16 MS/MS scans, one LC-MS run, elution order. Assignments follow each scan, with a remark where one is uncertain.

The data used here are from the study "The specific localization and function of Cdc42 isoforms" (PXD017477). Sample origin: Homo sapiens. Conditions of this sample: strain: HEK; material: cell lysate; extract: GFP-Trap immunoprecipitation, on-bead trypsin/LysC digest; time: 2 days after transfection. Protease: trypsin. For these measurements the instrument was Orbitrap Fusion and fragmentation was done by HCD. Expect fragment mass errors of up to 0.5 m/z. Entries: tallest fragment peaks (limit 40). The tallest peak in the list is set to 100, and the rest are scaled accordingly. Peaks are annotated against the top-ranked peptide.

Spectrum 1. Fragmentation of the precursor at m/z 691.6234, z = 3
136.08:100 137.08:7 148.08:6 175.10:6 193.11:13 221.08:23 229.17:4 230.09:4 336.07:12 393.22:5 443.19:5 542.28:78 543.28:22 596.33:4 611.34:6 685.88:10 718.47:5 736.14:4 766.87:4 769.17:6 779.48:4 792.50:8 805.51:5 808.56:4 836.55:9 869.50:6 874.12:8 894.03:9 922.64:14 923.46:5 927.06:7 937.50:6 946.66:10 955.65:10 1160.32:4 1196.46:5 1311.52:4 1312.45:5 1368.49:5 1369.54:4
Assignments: 136.08 = imm(Y), 175.10 = y1+, 193.11 = a2+, 221.08 = b2+, 336.07 = b3+, 393.22 = b4+, 443.19 = y3+, 542.28 = y4+, 543.28 = y4+ 13C, 685.88 = precursor-H2O+++, 718.47 = y12++, 869.50 = y16++, 927.06 = y17++, 946.66 = y18-H2O++, 955.65 = y18++
Candidate: YGDGGSTFQSTTGHC[+31.9898]VHMR
Estimated confidence: 30%

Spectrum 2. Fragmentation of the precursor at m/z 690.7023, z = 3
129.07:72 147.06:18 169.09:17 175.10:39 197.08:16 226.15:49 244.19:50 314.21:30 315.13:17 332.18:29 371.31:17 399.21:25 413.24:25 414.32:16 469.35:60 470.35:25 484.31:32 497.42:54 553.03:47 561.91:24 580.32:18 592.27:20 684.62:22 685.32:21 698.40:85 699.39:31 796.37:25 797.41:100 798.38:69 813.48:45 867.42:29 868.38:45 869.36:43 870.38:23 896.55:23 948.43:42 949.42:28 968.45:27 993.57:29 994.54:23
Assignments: 129.07 = y1-H2O+, 147.06 = y1+, 226.15 = y2-H2O+, 244.19 = y2+, 332.18 = y9+++, 371.31 = b3+, 399.21 = y7++, 469.35 = y4+, 470.35 = y4+ 13C, 484.31 = b4+, 497.42 = y9++, 561.91 = y10++, 580.32 = b5-H2O+ or y5-NH3+, 698.40 = y6+, 699.39 = y6+ 13C, 796.37 = b7-NH3+, 797.41 = y7+, 813.48 = b7+, 896.55 = y8+, 948.43 = b8+, 949.42 = b8+ 13C, 993.57 = y9+, 994.54 = y9+ 13C
Candidate: IKELNNTC[+31.9898]EPVVTQPKPK
Estimated confidence: 40%

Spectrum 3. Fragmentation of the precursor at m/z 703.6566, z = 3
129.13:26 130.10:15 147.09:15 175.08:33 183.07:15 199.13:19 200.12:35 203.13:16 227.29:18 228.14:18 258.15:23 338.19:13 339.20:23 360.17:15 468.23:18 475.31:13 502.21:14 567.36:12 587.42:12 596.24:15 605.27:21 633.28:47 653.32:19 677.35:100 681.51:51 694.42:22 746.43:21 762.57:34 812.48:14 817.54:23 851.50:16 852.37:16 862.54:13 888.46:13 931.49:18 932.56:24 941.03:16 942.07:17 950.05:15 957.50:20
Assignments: 175.08 = y1+, 200.12 = a2+, 228.14 = b2+, 338.19 = y2+, 339.20 = b3-NH3+, 468.23 = b4-NH3+, 475.31 = y3+, 567.36 = b5-NH3+, 633.28 = y5+, 653.32 = b6-H2O+, 681.51 = b14++, 746.43 = y6+, 762.57 = y15++, 888.46 = y8+, 931.49 = y18-H2O++
Candidate: QVQEVSSDGGCEAALGTHYR isolated at M+2
Estimated confidence: 90%
Protein's organism: Homo sapiens

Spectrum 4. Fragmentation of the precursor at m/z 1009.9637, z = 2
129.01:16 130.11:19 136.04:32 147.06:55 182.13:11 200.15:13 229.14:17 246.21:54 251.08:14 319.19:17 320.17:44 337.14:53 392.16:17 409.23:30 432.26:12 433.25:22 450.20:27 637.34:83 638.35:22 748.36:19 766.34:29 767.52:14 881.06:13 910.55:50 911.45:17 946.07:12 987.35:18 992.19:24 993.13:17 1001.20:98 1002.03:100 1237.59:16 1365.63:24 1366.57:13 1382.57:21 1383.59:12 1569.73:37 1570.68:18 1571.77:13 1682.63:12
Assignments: 129.01 = y1-H2O+, 130.11 = y1-NH3+, 136.04 = imm(Y), 147.06 = y1+, 182.13 = b2-H2O+, 200.15 = b2+, 229.14 = y2-NH3+, 246.21 = y2+, 319.19 = b3-H2O+, 320.17 = b3-NH3+, 337.14 = b3+, 392.16 = y3-NH3+, 409.23 = y3+, 432.26 = b4-H2O+, 433.25 = b4-NH3+, 450.20 = b4+, 748.36 = b7-NH3+, 910.55 = y16++, 946.07 = y17++, 1001.20 = precursor-H2O++, 1237.59 = b12+, 1366.57 = b13+, 1569.73 = y14+, 1570.68 = y14+ 13C, 1682.63 = y15+
Candidate: QAHLCVLASNCD[-18.0106]EPM[+15.9949]YVK
Estimated confidence: 15%
Alternatives: QAHLCVLAS[-18.0106]NCDEPM[+15.9949]YVK (10%); QAHLCVLASNCDE[-18.0106]PM[+15.9949]YVK (10%)

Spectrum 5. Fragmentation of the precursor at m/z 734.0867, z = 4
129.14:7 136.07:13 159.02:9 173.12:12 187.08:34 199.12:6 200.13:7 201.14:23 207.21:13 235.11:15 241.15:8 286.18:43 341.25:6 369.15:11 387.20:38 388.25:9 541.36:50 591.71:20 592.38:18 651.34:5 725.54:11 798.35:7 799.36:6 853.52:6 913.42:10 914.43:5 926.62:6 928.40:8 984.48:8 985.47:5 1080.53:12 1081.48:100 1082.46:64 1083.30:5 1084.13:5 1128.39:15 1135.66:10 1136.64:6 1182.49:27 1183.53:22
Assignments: 129.14 = y1-H2O+, 136.07 = imm(Y), 187.08 = y2-NH3+, 207.21 = a2+, 235.11 = b2+, 541.36 = b10++, 592.38 = y5-NH3+, 853.52 = b8+, 926.62 = y15++, 1081.48 = b10+, 1082.46 = b10+ 13C, 1084.13 = y18++, 1135.66 = y19++
Candidate: AYVESICSNNFDSFLHETHENKYGK isolated at M+1
Estimated confidence: 60%

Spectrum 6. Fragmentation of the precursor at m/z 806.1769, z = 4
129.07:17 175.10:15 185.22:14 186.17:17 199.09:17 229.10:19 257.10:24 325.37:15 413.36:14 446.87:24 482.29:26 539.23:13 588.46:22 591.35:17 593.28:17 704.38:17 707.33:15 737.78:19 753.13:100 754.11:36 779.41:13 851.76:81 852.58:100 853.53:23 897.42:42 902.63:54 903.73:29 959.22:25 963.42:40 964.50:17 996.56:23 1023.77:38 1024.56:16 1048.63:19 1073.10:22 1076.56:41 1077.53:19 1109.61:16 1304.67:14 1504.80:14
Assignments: 129.07 = b3++, 175.10 = y1+, 186.17 = b2+, 229.10 = a3+, 257.10 = b3+, 413.36 = y3+, 446.87 = b11++, 482.29 = b12++, 588.46 = b14++, 593.28 = b7+, 704.38 = y13++, 753.13 = y14++, 851.76 = y16++, 897.42 = y7+, 902.63 = y17++, 959.22 = y18++, 963.42 = b12+, 996.56 = y8+, 1023.77 = y19++, 1073.10 = y20++, 1076.56 = b13+, 1077.53 = b13+ 13C, 1109.61 = y9+, 1304.67 = b15+, 1504.80 = y14+
Candidate: QGAPPAAGQGGALVELTPTPGGLALVSPYHTHR isolated at M+1
Estimated confidence: 90%
PTMs: none; Theoretical neutral mass: 3219.6789 Da; Matched intensity: 67%; Protein's organism: Homo sapiens

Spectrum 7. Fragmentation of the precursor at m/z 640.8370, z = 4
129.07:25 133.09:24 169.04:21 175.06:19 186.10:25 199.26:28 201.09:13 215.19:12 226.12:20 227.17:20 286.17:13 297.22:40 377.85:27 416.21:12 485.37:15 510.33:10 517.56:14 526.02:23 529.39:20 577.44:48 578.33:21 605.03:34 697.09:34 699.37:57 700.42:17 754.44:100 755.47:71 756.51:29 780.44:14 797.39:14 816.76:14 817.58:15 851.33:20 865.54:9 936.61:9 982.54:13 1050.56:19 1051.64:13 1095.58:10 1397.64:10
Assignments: 175.06 = y1+, 186.10 = b3++, 286.17 = y2-NH3+, 416.21 = y3+, 485.37 = a5+, 526.02 = y9++, 529.39 = y4+, 699.37 = b13++, 754.44 = y6+, 865.54 = y7-NH3+, 936.61 = y8-NH3+, 1050.56 = y9+, 1051.64 = y9+ 13C, 1095.58 = y20++, 1397.64 = b13+
Candidate: KIEAAHCLACD[-18.0106]M[+15.9949]LIPAQPQLLQR
Estimated confidence: 30%

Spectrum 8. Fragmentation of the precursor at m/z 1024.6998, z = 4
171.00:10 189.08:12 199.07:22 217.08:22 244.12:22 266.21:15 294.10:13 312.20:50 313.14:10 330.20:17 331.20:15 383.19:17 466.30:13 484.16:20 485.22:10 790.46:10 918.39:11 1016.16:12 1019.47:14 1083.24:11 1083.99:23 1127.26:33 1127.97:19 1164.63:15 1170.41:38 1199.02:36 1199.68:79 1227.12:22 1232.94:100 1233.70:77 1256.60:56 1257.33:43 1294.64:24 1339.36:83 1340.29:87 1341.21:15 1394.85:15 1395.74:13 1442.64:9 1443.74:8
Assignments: nothing assigned
Candidate: not identified

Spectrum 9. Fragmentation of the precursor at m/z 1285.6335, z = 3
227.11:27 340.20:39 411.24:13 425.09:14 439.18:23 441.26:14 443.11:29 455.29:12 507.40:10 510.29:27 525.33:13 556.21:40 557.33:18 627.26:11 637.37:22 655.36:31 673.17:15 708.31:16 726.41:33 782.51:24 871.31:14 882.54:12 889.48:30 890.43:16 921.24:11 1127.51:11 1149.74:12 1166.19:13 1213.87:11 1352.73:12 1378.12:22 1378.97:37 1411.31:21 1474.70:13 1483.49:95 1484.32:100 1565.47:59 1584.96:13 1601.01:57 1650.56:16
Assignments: 441.26 = y8++, 443.11 = b4+, 525.33 = y4+, 556.21 = b5+, 557.33 = b5+ 13C, 637.37 = b6-H2O+, 655.36 = b6+, 708.31 = b7-H2O+, 726.41 = b7+, 782.51 = y7+, 889.48 = b8+, 890.43 = b8+ 13C, 1149.74 = b22-H2O++, 1378.12 = y27++, 1483.49 = y29++
Candidate: DTPELVAYPLPQASSSYMHGGNPSGSVVMVSGLHQLK isolated at M+1
Estimated confidence: 35%
Alternatives: DTPELVAYPLPQASSSYMHGGN(deam)PSGSVVMVSGLHQLK (25%); DTPELVAYPLPQ(deam)ASSSYMHGGNPSGSVVMVSGLHQLK (10%)

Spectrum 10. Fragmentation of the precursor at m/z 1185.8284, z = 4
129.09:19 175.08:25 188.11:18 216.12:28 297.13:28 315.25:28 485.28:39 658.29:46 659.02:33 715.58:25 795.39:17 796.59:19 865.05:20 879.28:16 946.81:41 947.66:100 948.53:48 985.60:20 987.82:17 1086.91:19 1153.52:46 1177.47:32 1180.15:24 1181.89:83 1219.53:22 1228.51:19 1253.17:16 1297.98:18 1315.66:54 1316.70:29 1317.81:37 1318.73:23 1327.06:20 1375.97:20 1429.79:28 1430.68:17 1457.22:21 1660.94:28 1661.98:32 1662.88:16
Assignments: 175.08 = y1+, 658.29 = y10++, 715.58 = y11++, 865.05 = b15++, 1086.91 = b19++, 1177.47 = b10+, 1253.17 = b33+++, 1297.98 = y33+++, 1315.66 = y10+, 1316.70 = y10+ 13C, 1429.79 = y11+, 1430.68 = y11+ 13C
Candidate: TFTSQHFVQTPNKPDVTN[+0.9840]ENVFCIYQSAINPPHYELIYQR
Estimated confidence: 30%
Alternatives: TFTSQHFVQTPNKPDVTNEN[+0.9840]VFCIYQSAINPPHYELIYQR (15%); TFTSQHFVQTPNKPDVTNENVFCIYQSAIN[+0.9840]PPHYELIYQR (10%); TFTSQHFVQTPNKPDVTNENVFCIYQSAINPPHYELIYQ[+0.9840]R (10%)

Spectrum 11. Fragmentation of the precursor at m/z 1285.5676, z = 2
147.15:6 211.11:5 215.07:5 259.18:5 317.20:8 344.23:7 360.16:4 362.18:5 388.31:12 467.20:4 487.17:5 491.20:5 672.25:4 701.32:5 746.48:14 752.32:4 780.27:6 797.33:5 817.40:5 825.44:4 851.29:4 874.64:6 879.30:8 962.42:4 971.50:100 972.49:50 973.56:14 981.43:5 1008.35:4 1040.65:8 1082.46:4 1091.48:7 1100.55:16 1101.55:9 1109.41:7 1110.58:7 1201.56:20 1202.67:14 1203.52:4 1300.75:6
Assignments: nothing assigned
Candidate: unknown

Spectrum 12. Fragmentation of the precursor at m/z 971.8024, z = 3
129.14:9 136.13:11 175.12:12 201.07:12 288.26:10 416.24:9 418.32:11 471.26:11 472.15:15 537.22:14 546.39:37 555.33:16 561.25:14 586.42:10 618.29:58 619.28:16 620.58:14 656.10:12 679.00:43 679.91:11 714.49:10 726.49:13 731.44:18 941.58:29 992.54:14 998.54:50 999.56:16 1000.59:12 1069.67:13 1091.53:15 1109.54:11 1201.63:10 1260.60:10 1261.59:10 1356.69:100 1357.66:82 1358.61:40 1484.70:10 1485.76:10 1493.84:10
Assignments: 175.12 = y1+, 471.26 = b5-H2O+ or y9++, 472.15 = b5-NH3+, 555.33 = b11++, 561.25 = y5+, 618.29 = y6+, 619.28 = y6+ 13C, 679.00 = y14++, 714.49 = y15++, 731.44 = y7+, 941.58 = y9+, 992.54 = b10-H2O+, 998.54 = y10+, 999.56 = y10+ 13C, 1069.67 = y11+, 1091.53 = b11-H2O+ or b23++, 1109.54 = b11+, 1356.69 = y14+, 1357.66 = y14+ 13C, 1484.70 = y16+, 1485.76 = b15+
Candidate: QTSATSTTMTVM[+15.9949]ATGAPCSAGPLLGPSMAR isolated at M+1
Estimated confidence: 85%
Protein's organism: Homo sapiens

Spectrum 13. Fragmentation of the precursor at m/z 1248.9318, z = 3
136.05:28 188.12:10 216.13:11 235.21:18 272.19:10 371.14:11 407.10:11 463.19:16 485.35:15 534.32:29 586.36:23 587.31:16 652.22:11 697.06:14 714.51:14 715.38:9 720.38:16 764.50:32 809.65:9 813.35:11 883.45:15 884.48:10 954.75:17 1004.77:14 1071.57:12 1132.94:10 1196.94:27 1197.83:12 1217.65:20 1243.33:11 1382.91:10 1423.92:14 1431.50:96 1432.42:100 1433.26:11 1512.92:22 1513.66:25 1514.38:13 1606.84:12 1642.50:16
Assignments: 136.05 = imm(Y), 235.21 = a2+, 272.19 = y2+, 463.19 = b4+, 534.32 = b5+, 714.51 = y7+, 720.38 = b6+, 764.50 = y14++, 883.45 = b7+, 884.48 = b7+ 13C, 954.75 = y24+++, 1196.94 = y21++, 1382.91 = y23++, 1431.50 = y24++, 1512.92 = y25++
Candidate: YVEAAWYPWWEQQGFFKPEYGRPNVSAANPR isolated at M+1
Estimated confidence: 30%

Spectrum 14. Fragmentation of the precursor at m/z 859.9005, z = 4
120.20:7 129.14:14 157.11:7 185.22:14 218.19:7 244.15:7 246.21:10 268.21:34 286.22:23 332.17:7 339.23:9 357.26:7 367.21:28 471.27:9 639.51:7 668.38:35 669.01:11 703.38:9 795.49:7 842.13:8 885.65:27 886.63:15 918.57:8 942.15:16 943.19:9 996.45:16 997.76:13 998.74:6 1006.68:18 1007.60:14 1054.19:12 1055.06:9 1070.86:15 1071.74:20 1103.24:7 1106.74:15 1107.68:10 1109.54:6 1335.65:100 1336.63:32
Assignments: 120.20 = imm(F), 129.14 = y1-H2O+, 218.19 = y2+, 339.23 = b3-H2O+, 357.26 = b3+, 471.27 = b4+, 795.49 = b7+, 842.13 = y14++, 885.65 = y15++, 918.57 = y8+, 942.15 = y16++, 997.76 = y17-H2O++, 1006.68 = y17++, 1070.86 = y18++, 1106.74 = y19++
Candidate: LDKNPNLGEDQ(deam)AEEISDELMEFSLKDQEAK
Estimated confidence: 40%
Alternatives: LDKNPNLGEDQAEEISDELMEFSLKDQEAK isolated at M+1 (25%); LDKNPN(deam)LGEDQAEEISDELMEFSLKDQEAK (15%)

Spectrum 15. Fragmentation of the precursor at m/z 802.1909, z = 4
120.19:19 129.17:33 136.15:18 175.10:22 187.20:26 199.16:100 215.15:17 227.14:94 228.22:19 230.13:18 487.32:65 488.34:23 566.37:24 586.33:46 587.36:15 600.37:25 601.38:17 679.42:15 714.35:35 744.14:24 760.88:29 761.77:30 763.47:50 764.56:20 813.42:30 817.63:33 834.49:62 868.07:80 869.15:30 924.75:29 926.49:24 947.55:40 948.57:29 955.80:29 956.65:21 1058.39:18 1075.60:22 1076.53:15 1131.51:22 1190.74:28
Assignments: 120.19 = imm(F), 136.15 = imm(Y), 175.10 = y1+, 199.16 = a2+, 227.14 = b2+, 487.32 = y4+, 488.34 = y4+ 13C, 600.37 = y5+, 679.42 = b12++, 760.88 = y13++, 761.77 = y20+++, 763.47 = y6+, 764.56 = y6+ 13C, 817.63 = y14++, 834.49 = y7+, 868.07 = y15++, 924.75 = y16++, 947.55 = y8+, 948.57 = y8+ 13C, 955.80 = y25+++, 1075.60 = y9+, 1076.53 = y9+ 13C
Candidate: ILITQEKPSAEFITLNDCLQLAYLPSKR isolated at M+1
Estimated confidence: 90%
Protein's organism: Homo sapiens

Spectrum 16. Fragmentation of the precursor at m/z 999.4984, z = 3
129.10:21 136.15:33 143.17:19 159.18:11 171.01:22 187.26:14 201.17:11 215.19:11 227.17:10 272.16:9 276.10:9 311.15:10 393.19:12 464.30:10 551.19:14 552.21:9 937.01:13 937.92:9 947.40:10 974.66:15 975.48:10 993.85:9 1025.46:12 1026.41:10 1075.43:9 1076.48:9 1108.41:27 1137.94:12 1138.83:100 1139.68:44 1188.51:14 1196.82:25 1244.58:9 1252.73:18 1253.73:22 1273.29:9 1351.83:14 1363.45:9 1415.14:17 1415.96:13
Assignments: 129.10 = y1-H2O+, 136.15 = imm(Y), 143.17 = a2+, 171.01 = b2+, 272.16 = b3+, 276.10 = y2+, 311.15 = b4-H2O+, 464.30 = a5+, 947.40 = b9+, 993.85 = precursor-H2O+++, 1025.46 = y18++, 1076.48 = y9+, 1138.83 = y20++, 1351.83 = y11+, 1363.45 = y24++
Candidate: AVTGYNDPETGNIISLFQAMN(deam)KELIEK
Estimated confidence: 50%
Alternatives: AVTGYNDPETGNIISLFQ(deam)AMNKELIEK (25%); AVTGYNDPETGN(deam)IISLFQAMNKELIEK (5%)